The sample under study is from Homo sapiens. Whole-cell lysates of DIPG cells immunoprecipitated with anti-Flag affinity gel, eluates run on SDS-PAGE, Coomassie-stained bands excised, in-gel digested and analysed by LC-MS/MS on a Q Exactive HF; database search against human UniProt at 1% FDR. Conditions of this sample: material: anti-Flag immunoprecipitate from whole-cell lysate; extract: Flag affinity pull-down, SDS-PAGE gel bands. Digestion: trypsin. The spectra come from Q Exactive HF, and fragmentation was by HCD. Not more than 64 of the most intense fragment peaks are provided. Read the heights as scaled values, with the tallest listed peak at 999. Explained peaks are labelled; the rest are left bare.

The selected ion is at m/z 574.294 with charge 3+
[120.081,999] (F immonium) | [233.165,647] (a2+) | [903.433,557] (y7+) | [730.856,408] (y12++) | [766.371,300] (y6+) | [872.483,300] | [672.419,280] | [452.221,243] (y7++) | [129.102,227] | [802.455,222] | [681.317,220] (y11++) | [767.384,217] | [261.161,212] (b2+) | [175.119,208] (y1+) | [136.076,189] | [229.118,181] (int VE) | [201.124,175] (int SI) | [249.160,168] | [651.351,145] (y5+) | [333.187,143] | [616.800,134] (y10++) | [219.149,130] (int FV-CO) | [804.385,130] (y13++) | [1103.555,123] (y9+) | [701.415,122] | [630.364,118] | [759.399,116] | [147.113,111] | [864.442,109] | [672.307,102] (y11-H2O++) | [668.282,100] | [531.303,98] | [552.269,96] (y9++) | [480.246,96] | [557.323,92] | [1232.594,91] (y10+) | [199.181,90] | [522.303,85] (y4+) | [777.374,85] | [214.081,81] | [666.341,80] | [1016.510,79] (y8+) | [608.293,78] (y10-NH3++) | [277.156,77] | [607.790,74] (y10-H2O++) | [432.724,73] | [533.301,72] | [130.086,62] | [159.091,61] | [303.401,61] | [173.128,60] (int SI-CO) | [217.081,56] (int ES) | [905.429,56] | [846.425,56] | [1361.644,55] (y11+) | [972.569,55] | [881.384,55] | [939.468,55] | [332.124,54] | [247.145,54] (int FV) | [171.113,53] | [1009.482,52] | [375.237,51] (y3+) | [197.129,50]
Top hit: LFVEESIHDEFVTR [high, 99%]
Modifications: none | Calculated mass: 1719.8468 Da | Protein match: Mitochondrial 10-formyltetrahydrofolate dehydrogenase (ALDH1L2, Q3SY69) | Protein's organism: Homo sapiens | Neutral mass: 1719.860 Da | Order taken from the database: V12-T13